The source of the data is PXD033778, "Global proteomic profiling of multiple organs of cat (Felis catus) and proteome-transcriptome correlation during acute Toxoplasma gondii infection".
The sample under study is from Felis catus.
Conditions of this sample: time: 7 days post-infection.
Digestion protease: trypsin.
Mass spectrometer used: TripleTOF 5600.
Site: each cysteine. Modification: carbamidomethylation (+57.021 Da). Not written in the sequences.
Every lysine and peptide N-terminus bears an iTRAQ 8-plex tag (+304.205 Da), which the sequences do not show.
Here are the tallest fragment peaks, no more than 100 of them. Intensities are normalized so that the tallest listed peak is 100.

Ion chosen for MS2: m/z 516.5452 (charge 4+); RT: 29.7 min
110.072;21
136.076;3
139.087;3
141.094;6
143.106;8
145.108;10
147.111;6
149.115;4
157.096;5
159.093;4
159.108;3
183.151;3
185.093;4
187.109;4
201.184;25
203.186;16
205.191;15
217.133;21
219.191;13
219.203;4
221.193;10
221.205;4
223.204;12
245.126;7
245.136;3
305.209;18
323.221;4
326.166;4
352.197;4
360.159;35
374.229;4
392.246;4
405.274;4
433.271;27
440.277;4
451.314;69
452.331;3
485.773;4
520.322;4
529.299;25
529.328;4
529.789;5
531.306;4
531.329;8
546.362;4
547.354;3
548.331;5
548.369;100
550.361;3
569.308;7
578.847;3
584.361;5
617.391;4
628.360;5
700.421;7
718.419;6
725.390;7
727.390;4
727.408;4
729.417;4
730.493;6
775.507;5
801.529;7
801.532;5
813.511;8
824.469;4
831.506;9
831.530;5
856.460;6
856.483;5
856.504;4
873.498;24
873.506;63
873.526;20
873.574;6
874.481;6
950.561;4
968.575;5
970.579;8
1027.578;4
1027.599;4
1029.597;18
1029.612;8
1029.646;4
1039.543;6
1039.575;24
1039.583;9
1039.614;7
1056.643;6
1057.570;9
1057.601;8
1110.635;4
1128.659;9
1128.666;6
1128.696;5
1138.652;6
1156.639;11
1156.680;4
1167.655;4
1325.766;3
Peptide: SRPIDPSVPFDPK
P(correct): 0.99
Mods: only the fixed ones | Matched intensity: 39% | Cleavages seen: 7 of 12 | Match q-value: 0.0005 | Neutral mass: 2062.152 Da
Matched peaks: 451.314 -> y1, 548.369 -> y2, 392.246 -> b1, 873.506 -> b5, 970.579 -> b6, 1057.601 -> b7, 529.299 -> b7++, 1156.680 -> b8, 531.329 -> b2-NH3, 628.360 -> b3-NH3, 856.483 -> b5-NH3, 1039.583 -> b7-H2O, 1138.652 -> b8-H2O, 617.391 -> a3, 1029.597 -> a7, 1128.666 -> a8, 360.159 -> internal-PFD